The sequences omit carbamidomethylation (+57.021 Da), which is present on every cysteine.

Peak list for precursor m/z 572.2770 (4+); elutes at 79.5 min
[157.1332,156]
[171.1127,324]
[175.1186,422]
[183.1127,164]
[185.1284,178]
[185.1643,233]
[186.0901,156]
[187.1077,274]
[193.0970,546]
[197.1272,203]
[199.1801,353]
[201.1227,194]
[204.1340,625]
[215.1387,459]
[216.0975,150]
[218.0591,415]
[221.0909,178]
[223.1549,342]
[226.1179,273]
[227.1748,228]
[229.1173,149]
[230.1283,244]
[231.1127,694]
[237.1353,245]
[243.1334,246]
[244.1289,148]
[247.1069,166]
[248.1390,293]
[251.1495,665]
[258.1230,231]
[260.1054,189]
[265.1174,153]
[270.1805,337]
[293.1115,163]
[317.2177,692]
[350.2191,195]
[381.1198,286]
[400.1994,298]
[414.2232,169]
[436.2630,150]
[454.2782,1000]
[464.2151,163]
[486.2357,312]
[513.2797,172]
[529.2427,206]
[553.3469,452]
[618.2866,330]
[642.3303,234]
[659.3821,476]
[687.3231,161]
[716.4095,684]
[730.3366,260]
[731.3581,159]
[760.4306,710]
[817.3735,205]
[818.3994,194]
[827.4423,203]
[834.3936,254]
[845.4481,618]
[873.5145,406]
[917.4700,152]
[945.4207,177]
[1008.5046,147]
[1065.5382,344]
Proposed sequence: QFLDKDSQVCGYEYVHLGK 99%
Precursor mass error: +0.1 ppm; Intensity explained: 42%; Measured neutral mass: 2285.079 Da; Order not fixed by the main ion series: Q1-S7, Q8-C10, G18-K19
Peak identities:
  187.1077 y2-NH3
  204.1340 y2
  248.1390 a2
  258.1230 b2-H2O
  317.2177 y3
  350.2191 int. VHL
  381.1198 int. CGY
  400.1994 int. YVH
  414.2232 y7-H2O^2
  436.2630 y4-H2O
  454.2782 y4
  486.2357 b4-H2O
  513.2797 int. YVHL
  529.2427 int. EYVH
  553.3469 y5
  716.4095 y6
  730.3366 b6-NH3
  817.3735 b7-NH3
  827.4423 y7-H2O
  834.3936 b7
  845.4481 y7
  945.4207 b8-NH3
  1008.5046 y8
  1065.5382 y9

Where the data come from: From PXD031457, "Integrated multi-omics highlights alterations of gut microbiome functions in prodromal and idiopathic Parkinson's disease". Sample conditions: organism: human gut metagenome; material: feces. Digest: trypsin. The experiment used Q Exactive HF as its mass spectrometer.